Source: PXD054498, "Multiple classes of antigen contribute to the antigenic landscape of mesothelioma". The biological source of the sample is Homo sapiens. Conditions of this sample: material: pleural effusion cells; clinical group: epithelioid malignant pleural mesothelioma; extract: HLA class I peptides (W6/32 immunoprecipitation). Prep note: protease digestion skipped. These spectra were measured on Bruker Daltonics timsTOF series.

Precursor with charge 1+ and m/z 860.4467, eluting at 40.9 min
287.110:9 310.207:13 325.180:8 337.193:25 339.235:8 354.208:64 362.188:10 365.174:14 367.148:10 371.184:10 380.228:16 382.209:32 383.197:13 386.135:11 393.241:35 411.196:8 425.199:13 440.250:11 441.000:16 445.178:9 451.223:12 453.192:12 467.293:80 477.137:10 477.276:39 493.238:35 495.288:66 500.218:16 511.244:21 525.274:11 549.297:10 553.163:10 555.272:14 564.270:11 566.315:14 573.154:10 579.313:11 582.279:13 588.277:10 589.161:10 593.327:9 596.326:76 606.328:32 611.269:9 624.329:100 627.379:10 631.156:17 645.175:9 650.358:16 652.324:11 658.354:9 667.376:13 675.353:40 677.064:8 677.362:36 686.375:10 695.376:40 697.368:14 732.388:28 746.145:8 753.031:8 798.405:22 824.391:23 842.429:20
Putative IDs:
1. GAGPVLEAF	high
PTMs: none; Molecular formula: C40H61N9O12; Monoisotopic mass: 859.4440 Da; Mass error: -5.3 ppm; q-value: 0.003; Neutral mass: 859.439 Da
Peak assignments: 624.329 (b7), 467.293 (a6), 495.288 (b6), 354.208 (a5), 695.376 (b8), 675.353 (y6), 477.276 (b6-H2O), 677.362 (b8-H2O), 382.209 (b5), 606.328 (b7-H2O), 732.388 (y7), 842.429 (p-H2O), 667.376 (a8), 310.207 (PVL internal), 325.180 (AGPV internal)